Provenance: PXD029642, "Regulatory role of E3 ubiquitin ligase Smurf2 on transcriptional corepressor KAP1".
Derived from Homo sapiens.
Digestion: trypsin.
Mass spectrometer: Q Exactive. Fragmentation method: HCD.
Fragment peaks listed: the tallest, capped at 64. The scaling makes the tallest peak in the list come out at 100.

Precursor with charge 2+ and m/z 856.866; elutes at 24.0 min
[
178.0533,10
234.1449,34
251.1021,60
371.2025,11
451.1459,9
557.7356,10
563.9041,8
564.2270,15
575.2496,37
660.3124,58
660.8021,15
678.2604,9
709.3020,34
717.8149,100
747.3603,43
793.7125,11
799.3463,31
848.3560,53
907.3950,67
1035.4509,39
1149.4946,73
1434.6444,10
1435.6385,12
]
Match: DYN[Deamidated]GLNQC[Carbamidomethyl]SSTTHSK
Est. probability: 0.95
Cleavages seen: 9 of 14; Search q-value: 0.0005; From protein: Zinc finger protein 195 (ZNF195, O14628); Location: 200-214; Organism: Homo sapiens; Observed mass: 1711.717 Da
Peak labels: 234.1449 y2; 251.1021 a2; 371.2025 y3; 451.1459 b4; 564.2270 b5; 575.2496 y10^2+; 709.3020 y13-NH3^2+; 717.8149 y13^2+; 747.3603 y7; 799.3463 y14^2+; 848.3560 prec-NH3^2+; 907.3950 y8; 1035.4509 y9; 1149.4946 y10